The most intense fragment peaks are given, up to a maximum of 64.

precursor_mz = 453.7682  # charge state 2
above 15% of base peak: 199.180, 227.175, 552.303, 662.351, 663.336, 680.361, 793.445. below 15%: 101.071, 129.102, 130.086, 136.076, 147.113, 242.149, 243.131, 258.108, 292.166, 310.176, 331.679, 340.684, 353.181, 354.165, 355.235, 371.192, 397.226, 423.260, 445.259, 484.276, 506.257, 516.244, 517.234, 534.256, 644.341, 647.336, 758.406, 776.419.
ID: LLQELYK
Certainty: 99%
Also possible: none in contention
Error: -0.4 ppm; Matched intensity: 97%; Cleavages seen: 6 of 6; Measured neutral mass: 905.522 Da; Stretches of unproven order: none
Matched peaks: 101.071 -> immonium Q, 129.102 -> y1-H2O, 130.086 -> y1-NH3, 136.076 -> immonium Y, 147.113 -> y1, 199.180 -> a2, 227.175 -> b2, 242.149 -> int LQ, 258.108 -> int QE, 292.166 -> y2-H2O, 310.176 -> y2, 331.679 -> y5-H2O^2+, 340.684 -> y5^2+, 353.181 -> int LQE-H2O, 355.235 -> b3, 371.192 -> int LQE, 397.226 -> y6^2+, 423.260 -> y3, 445.259 -> parent-NH3^2+, 484.276 -> b4, 534.256 -> int QELY, 552.303 -> y4, 662.351 -> y5-H2O, 663.336 -> y5-NH3, 680.361 -> y5, 776.419 -> y6-NH3, 793.445 -> y6

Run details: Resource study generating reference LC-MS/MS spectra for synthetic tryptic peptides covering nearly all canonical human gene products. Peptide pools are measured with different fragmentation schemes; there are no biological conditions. Recorded for this sample: run type: standard. The fragments were produced by HCD. Source: synthetic peptides.